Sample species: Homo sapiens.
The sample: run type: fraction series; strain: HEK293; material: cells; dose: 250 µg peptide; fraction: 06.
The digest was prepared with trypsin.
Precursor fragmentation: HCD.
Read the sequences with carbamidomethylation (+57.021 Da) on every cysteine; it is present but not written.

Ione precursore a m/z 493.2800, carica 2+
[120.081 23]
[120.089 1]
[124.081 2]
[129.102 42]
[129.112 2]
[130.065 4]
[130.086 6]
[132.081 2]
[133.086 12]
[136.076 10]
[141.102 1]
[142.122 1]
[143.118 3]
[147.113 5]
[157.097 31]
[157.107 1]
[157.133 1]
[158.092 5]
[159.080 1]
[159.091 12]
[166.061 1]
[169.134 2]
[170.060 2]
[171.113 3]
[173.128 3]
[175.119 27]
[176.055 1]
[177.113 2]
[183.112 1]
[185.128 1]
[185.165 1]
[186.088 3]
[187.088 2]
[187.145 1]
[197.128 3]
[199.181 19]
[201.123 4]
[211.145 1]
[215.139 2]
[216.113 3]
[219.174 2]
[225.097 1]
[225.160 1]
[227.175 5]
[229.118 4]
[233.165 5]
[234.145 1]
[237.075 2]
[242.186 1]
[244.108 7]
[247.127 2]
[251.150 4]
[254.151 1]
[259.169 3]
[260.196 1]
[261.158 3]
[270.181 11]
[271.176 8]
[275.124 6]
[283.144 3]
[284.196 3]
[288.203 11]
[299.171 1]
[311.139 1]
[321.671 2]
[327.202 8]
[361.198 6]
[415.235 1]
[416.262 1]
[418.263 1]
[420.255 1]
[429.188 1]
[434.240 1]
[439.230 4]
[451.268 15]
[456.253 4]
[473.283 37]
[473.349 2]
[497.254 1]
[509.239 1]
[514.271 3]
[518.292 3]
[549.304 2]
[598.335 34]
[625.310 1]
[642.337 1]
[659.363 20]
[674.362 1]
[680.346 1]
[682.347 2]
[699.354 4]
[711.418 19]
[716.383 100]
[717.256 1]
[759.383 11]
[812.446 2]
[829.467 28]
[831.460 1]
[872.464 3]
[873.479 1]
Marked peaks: [(716.38, "y6"), (129.10, "a1"), (473.28, "y4"), (157.10, "b1"), (829.47, "y7"), (175.12, "y1"), (659.36, "y5"), (159.09, "imm W"), (288.20, "y2"), (270.18, "b2"), (271.18, "y2-NH3"), (327.20, "b3"), (244.11, "int(GW)"), (158.09, "y1-NH3"), (699.35, "y6-NH3"), (456.25, "y4-NH3"), (216.11, "int(GW-CO)"), (171.11, "int(IG)"), (186.09, "int(GQ)"), (143.12, "int(IG-CO)"), (321.67, "y5-NH3++"), (129.11, "imm R"), (812.45, "y7-NH3"), (680.35, "b6-H2O"), (242.19, "a2"), (642.34, "y5-NH3"), (416.26, "y3"), (157.11, "y1-H2O"), (429.19, "int(GWGQ)"), (299.17, "int(GQI)"), (415.24, "y7++")]
Proposed sequence: [Carbamyl]-LIGWGQIR - firm
Calculated monoisotopic mass: 984.5505 Da | Mass error: -5.1 ppm | Measured neutral mass: 984.545 Da